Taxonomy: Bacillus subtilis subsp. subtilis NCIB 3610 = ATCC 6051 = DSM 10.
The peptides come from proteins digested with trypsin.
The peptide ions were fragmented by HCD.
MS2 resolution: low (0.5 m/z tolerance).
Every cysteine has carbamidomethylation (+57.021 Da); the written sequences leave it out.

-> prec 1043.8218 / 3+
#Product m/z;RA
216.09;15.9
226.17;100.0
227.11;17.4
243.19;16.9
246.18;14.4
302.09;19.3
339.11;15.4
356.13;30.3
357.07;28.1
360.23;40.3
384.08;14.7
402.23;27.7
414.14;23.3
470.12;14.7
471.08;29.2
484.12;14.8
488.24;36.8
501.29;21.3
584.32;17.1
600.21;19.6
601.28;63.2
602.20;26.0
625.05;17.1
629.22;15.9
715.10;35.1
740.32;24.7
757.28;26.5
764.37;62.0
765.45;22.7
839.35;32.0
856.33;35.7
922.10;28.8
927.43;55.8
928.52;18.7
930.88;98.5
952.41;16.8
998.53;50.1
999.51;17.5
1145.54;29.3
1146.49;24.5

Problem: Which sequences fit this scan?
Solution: NTEGVQQVIDGEPQMGGEDFAYYLQNVK [0.99]

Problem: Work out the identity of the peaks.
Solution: y2 (246.18) | y3 (360.23) | y4 (488.24) | y5 (601.28) | y6 (764.37) | y7 (927.43) | y8 (998.53) | y9 (1145.54) | y16++ (930.88) | b2 (216.09) | b4 (402.23) | b5 (501.29) | b6 (629.22) | b7 (757.28) | b8 (856.33) | y4-H2O (470.12) | y5-NH3 (584.32) | b4-H2O (384.08) | b5-NH3 (484.12) | b8-NH3 (839.35) | b9-NH3 (952.41) | y5 iso1 (602.20) | y6 iso1 (765.45) | y7 iso1 (928.52) | y8 iso1 (999.51) | y9 iso1 (1146.49)

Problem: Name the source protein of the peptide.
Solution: Putative amidohydrolase YhaA (yhaA, O07598), residues 321 to 348.